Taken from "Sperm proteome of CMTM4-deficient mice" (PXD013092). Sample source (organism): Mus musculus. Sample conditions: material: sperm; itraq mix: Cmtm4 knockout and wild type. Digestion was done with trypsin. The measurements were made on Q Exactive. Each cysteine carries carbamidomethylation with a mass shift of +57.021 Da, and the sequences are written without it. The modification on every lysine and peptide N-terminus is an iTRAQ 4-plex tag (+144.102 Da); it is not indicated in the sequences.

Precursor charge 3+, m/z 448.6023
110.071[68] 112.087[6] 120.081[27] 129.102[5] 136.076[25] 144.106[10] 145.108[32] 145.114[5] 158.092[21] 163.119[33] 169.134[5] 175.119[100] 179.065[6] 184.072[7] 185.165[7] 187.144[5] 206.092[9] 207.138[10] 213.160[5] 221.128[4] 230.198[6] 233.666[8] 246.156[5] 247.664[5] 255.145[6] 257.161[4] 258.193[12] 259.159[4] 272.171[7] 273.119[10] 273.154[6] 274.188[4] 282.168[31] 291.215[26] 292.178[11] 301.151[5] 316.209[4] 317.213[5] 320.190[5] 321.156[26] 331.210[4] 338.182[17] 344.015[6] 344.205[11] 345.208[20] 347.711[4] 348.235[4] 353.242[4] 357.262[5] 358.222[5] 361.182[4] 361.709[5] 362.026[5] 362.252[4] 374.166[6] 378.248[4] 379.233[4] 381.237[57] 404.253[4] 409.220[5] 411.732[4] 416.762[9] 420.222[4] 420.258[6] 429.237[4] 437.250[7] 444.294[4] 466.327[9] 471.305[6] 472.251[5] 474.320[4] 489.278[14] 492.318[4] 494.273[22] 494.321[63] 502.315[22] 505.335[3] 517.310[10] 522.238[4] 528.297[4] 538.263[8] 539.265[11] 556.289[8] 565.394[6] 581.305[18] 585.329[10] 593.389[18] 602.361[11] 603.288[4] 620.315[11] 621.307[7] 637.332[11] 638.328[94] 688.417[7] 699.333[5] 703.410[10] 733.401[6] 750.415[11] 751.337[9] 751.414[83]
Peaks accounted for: 175.119 = y1, 338.182 = y2, 437.250 = y3, 494.273 = y4, 581.305 = y5, 638.328 = y6, 751.414 = y7, 282.168 = b1, 381.237 = b2, 494.321 = b3, 247.664 = b3++, 593.389 = b4, 158.092 = y1-NH3, 321.156 = y2-NH3, 420.222 = y3-NH3, 620.315 = y6-H2O, 733.401 = y7-H2O, 416.762 = b7-H2O++, 353.242 = a2, 466.327 = a3, 565.394 = a4, 185.165 = VL-CO internal, 213.160 = VL internal, 301.151 = GSGV internal, 110.071 = imm(H), 112.087 = imm(R-NH3), 136.076 = imm(Y), 145.108 = whole tag
ID: HVLVLGSGVYR - very strong
Mods: only the fixed ones; Calculated monoisotopic mass: 1342.7843 Da; Bonds covered: 10 of 10; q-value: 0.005; Source protein: Multifunctional protein CAD (Cad, B2RQC6); Organism: Mus musculus; Measured neutral mass: 1342.785 Da; Peptide ends: one end was not made by the enzyme; Stretches of unproven order: none